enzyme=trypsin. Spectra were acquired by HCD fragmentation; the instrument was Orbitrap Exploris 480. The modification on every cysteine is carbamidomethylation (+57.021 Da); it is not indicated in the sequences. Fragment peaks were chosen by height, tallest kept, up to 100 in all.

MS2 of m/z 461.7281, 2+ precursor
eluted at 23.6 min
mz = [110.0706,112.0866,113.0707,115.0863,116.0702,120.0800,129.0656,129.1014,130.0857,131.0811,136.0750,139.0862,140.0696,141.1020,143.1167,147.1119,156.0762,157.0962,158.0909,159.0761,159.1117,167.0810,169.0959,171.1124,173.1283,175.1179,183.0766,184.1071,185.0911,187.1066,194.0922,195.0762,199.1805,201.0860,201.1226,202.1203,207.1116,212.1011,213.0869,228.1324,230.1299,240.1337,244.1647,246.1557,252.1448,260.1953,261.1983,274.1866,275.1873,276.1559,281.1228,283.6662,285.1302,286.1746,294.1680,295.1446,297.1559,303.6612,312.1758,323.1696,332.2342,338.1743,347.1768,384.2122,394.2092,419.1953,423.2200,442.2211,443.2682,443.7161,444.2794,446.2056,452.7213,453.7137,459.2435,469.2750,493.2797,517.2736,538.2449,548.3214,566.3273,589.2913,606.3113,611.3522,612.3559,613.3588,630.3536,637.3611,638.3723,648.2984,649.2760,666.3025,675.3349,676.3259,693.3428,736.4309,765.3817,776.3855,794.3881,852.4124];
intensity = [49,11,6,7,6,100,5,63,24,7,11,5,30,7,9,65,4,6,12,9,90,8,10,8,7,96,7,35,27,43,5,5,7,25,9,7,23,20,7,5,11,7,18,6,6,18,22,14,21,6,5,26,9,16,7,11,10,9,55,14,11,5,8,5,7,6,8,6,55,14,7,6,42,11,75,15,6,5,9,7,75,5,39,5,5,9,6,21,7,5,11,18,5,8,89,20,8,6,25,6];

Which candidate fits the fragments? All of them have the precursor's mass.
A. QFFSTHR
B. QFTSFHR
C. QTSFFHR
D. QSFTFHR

Candidate C.

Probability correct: 99%
Labelled peaks: 110.07 is imm. H; 112.09 is imm. R-NH3; 120.08 is imm. F; 158.09 is y1-NH3; 175.12 is y1; 202.12 is a2; 212.10 is b2-H2O; 213.09 is b2-NH3; 294.17 is y2-H2O; 295.14 is y4-NH3++; 303.66 is y4++; 312.18 is y2; 347.18 is y5++; 442.22 is y3-NH3; 446.21 is b4-H2O; 452.72 is precursor-H2O++; 459.24 is y3; 606.31 is y4; 675.33 is y5-H2O; 693.34 is y5; 776.39 is y6-H2O; 794.39 is y6